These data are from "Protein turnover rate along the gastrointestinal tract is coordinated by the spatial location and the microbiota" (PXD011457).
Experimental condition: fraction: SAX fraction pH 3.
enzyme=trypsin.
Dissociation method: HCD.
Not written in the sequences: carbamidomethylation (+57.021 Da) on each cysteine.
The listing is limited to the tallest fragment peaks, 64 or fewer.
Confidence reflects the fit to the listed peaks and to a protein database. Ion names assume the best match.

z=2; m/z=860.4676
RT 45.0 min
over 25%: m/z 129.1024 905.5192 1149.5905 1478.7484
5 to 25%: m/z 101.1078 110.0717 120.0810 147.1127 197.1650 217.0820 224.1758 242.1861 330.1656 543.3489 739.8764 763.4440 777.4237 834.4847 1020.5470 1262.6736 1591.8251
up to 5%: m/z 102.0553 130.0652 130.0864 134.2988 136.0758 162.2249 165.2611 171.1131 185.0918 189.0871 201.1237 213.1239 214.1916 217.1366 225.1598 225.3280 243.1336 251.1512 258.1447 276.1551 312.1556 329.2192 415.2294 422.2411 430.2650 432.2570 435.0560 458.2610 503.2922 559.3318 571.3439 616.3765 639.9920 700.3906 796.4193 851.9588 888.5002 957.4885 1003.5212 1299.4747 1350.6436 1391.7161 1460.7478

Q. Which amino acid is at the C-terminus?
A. K (lysine).

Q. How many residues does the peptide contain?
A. 15 amino acid residues.

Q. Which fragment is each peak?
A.
mz,ion
147.1127,y1
276.1551,y2
432.2570,y3
503.2922,y4
616.3765,y5
763.4440,y6
834.4847,y7
905.5192,y8
1020.5470,y9
1149.5905,y10
1262.6736,y11
1391.7161,y12
1478.7484,y13
739.8764,y13++
1591.8251,y14
796.4193,y14++
242.1861,b2
329.2192,b3
458.2610,b4
571.3439,b5
700.3906,b6
957.4885,b9
129.1024,y1-H2O
130.0864,y1-NH3
258.1447,y2-H2O
415.2294,y3-NH3
888.5002,y8-NH3
1003.5212,y9-NH3
1460.7478,y13-H2O
224.1758,b2-H2O
225.1598,b2-NH3
101.1078,a1
214.1916,a2
430.2650,a4
543.3489,a5
851.9588,prec-NH3++
189.0871,int SE-CO
201.1237,int IS
217.0820,int SE
243.1336,int EI
312.1556,int ISE-H2O
330.1656,int ISE
102.0553,imm. E
120.0810,imm. F

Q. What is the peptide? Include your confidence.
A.
1. KISEIEDAAFLAREK (prob. 99%)